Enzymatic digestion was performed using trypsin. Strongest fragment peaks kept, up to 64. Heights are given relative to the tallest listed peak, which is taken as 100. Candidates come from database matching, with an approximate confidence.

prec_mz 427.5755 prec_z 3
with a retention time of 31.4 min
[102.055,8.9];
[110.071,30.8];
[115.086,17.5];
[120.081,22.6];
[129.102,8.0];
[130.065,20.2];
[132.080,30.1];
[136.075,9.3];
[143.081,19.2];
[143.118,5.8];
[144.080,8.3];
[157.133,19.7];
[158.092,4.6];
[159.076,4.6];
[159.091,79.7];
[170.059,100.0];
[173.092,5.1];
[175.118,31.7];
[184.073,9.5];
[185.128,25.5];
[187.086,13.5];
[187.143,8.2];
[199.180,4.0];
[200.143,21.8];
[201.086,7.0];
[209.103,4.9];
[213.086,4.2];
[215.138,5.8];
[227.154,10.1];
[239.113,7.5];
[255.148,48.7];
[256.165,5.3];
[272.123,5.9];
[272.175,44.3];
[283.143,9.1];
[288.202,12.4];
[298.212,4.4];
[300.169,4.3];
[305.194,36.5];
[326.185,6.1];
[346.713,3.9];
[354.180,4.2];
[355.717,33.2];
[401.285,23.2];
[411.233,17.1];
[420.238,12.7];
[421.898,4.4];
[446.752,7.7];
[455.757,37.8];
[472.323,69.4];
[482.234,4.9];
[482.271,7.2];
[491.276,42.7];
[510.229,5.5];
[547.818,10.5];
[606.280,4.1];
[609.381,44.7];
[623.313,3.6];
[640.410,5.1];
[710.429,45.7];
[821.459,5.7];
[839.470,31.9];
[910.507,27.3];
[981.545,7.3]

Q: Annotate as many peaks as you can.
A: y1 at 175.118, y2 at 288.202, y3 at 401.285, y4 at 472.323, y5 at 609.381, y5(2+) at 305.194, y6 at 710.429, y6(2+) at 355.717, y7 at 839.470, y7(2+) at 420.238, y8 at 910.507, y8(2+) at 455.757, y9 at 981.545, y9(2+) at 491.276, y10(2+) at 547.818, b2 at 300.169, y1-NH3 at 158.092, y6-H2O(2+) at 346.713, y7-H2O at 821.459, y7-H2O(2+) at 411.233, y8-H2O(2+) at 446.752, y9-H2O(2+) at 482.271, a2 at 272.175, prec-NH3(3+) at 421.898, int(AA-CO) at 115.086, int(AA) at 143.081, int(LA-CO) at 157.133, int(AE-CO) at 173.092, int(LA) at 185.128, int(AE) at 201.086, int(HA) at 209.103, int(TH) at 239.113, int(LAA) at 256.165, int(AAE) at 272.123, int(ALL) at 298.212, imm. E at 102.055, imm. H at 110.071, imm. W at 159.091

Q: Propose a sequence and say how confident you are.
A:
1) WLAAETHALLR | near certain, 99%